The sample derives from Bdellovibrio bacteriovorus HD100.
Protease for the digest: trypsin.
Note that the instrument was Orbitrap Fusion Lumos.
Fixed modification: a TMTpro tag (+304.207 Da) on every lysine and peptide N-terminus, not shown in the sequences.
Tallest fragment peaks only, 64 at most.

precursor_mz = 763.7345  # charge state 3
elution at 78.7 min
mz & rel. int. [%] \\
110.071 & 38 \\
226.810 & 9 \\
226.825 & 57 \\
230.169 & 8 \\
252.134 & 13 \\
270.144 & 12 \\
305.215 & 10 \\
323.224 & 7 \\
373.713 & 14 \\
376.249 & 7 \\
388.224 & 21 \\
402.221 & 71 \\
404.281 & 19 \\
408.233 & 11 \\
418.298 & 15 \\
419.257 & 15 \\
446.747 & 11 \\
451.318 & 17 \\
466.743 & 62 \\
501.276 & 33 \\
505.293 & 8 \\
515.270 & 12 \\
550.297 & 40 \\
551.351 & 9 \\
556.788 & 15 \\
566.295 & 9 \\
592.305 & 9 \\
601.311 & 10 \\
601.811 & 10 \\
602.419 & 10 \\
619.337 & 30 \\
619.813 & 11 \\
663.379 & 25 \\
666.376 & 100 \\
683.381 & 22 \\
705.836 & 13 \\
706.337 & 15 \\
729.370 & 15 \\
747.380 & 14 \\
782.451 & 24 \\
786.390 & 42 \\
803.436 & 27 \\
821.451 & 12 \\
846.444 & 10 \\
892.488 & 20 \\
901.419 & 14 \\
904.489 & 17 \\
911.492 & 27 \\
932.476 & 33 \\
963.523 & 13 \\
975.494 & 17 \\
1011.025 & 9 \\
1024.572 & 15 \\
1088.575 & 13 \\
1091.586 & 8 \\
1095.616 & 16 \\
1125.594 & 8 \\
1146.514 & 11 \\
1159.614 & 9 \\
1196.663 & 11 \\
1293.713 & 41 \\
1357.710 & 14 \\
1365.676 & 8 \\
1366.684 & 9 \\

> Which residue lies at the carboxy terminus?
R = arginine.

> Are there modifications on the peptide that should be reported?
Yes. Modification(s): oxidation on M13.

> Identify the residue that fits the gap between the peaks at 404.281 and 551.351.
Between the peaks lies a gap of 147.070, matching phenylalanine (F), for which the residue mass is 147.068.

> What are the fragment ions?
y7	747.380
y8	846.444
y9	975.494
y10	1088.575
y11	1159.614
y13	1357.710
b1	404.281
b2	551.351
b3	666.376
b4	803.436
b4++	402.221
b5	932.476
b5++	466.743
b6++	515.270
b8++	601.311
y7-CH4SO	683.381
y7-H2O	729.370
y8-CH4SO	782.451
y9-CH4SO	911.492
y10-CH4SO	1024.572
y11-CH4SO	1095.616
y12-CH4SO	1196.663
y13-CH4SO	1293.713
b7-H2O++	556.788
b8-H2O++	592.305
a5	904.489
internal-PTA-H2O	252.134
internal-PTA	270.144
immonium H	110.071
tag ion	305.215
b8++ isotope	601.811

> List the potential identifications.
VFDHEPTALEVAM(ox)SIGPR, 0.99
Another precursor seems to contribute: NMITGAAQM(ox)DGAILVVSSADGPMPQTR, 4+, precursor 763.63. Ions: y4 501.276, b2 550.297, b3 663.379, y7 786.390, b5 821.451, b6 892.488, y8 901.419, b7 963.523, b8 1091.586, y11 1146.514